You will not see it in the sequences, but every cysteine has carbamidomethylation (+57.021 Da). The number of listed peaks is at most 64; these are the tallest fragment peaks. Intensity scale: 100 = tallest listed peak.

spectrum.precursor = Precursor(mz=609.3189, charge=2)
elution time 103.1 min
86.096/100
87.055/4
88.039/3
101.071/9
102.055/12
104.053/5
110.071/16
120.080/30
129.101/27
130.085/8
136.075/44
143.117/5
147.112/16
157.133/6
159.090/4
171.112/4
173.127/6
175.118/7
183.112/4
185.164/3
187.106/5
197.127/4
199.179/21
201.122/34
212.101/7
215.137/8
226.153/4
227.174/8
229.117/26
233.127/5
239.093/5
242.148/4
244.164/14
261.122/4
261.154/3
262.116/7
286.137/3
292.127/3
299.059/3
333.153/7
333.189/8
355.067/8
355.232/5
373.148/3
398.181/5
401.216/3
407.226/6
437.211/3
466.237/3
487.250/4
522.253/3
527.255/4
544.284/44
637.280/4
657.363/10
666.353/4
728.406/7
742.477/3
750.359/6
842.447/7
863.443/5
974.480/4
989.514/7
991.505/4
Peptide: VEFNALPNWK
P(correct): 0.99
Also possible: none
Calculated mass: 1216.6241 Da
Explained intensity: 58%
Bonds covered: 7 of 9
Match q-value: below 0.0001
Protein's organism: Sparus aurata
Ions assigned: 147.112 (y1+); 333.189 (y2+); 544.284 (y4+); 657.363 (y5+); 728.406 (y6+); 842.447 (y7+); 989.514 (y8+); 229.117 (b2+); 129.101 (y1-H2O+); 130.085 (y1-NH3+); 527.255 (y4-NH3+); 201.122 (a2+); 212.101 (internal PN); 262.116 (internal FN); 333.153 (internal FNA); 398.181 (internal PNW); 86.096 (imm(L/I)); 87.055 (imm(N)); 102.055 (imm(E)); 120.080 (imm(F)); 159.090 (imm(W))

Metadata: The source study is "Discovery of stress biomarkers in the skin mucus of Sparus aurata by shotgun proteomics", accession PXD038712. The sample was obtained from Sparus aurata. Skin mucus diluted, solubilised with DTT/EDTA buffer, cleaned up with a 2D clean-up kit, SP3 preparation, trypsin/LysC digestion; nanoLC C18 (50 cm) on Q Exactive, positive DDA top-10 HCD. Conditions of this sample: material: skin mucus; treatment: hypoxia. The proteins were cleaved with trypsin. Data acquired on Q Exactive.